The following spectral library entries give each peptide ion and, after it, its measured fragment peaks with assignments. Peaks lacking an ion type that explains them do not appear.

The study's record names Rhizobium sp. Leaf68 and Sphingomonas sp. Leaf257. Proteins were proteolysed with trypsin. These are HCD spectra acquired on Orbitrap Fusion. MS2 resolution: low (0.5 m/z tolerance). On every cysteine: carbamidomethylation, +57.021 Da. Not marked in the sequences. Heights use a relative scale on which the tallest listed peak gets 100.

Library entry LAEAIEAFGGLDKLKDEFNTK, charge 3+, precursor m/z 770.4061
(129.11 5)[y1-H2O] (157.10 37)[a2] (185.15 48)[b2] (248.17 4)[y2]
(296.17 5)[b3-H2O] (314.16 29)[b3] (357.20 8)[a4] (362.17 4)[y3]
(385.24 36)[b4] (386.22 5)[b4 M+1] (498.29 6)[b5] (509.34 6)[y4]
(638.37 11)[y5] (639.31 3)[y5 M+1] (704.50 8)[y12++] (732.89 27)[y13++ or y20+++]
(753.40 9)[y6] (806.65 44)[y14++] (842.18 58)[y15++] (881.47 7)[y7]
(897.72 27)[y16-H2O++] (906.74 100)[y16++] (963.26 58)[y17++] (994.51 4)[y8]
(998.78 48)[y18++] (1054.24 12)[y19-H2O++] (1063.26 42)[y19++] (1098.79 11)[y20++]
(1122.64 3)[y9]
How sure: high

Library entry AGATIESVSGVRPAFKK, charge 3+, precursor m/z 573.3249
(120.08 5)[Imm-F] (129.07 42)[b2] (147.11 17)[y1] (200.09 17)[b3]
(275.15 6)[y2] (283.11 22)[b4-H2O] (301.16 15)[b4] (396.26 16)[b5-H2O]
(451.93 5)[y8++] (495.34 11)[y9++] (544.92 9)[y10++] (567.35 16)[precursor-H2O+++]
(588.52 53)[y11++] (590.33 6)[y5] (643.90 24)[y12-H2O++] (653.02 100)[y12++]
(709.46 46)[y13++] (746.49 5)[y6] (760.15 46)[y14++] (795.67 7)[y15++]
(823.99 11)[y16++] (902.58 7)[y8] (989.60 19)[y9]
How sure: high